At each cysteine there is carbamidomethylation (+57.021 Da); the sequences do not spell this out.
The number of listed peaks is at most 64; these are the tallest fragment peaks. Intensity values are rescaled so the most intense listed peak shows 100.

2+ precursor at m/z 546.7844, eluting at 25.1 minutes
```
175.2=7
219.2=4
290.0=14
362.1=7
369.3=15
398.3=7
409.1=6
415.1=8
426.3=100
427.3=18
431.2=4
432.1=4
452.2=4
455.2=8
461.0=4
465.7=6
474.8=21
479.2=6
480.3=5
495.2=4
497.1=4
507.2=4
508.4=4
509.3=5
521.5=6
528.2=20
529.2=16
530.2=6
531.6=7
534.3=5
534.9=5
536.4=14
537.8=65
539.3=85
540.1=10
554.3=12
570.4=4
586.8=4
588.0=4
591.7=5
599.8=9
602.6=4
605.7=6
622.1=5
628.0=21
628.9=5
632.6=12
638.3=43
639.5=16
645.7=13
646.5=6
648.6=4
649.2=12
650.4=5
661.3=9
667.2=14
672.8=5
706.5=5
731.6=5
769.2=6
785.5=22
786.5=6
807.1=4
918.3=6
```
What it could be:
  GSYFVLGGHR, probability 99%
Monoisotopic mass: 1091.5512 Da; Matched intensity: 52%; Cleavages seen: 7 of 9; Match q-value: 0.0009; Protein's organism: Lactiplantibacillus plantarum; Order taken from the database: G1-S2, G8-H9
Fragment ions:
ion	m/z
y4	426.3
y5	539.3
p-H2O++	537.8
y6	638.3
y7	785.5
y8++	474.8
y3	369.3
b3-H2O	290.0
b5	554.3
b4	455.2
y1	175.2
y7 iso1	786.5
b7-H2O	706.5

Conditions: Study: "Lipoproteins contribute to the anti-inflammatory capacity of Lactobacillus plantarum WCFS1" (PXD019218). Origin (species): Lactiplantibacillus plantarum WCFS1. The sample: strain: WCFS1; material: culture supernatant proteins; medium: chemically defined medium; extract: TCA precipitation, SDS-PAGE gel slices; genotype: lgt deletion mutant; fraction: gel slice 5. Protein cleavage by trypsin. MS/MS on LTQ Orbitrap, fragmentation by CID. MS2 resolution: low (0.5 m/z tolerance).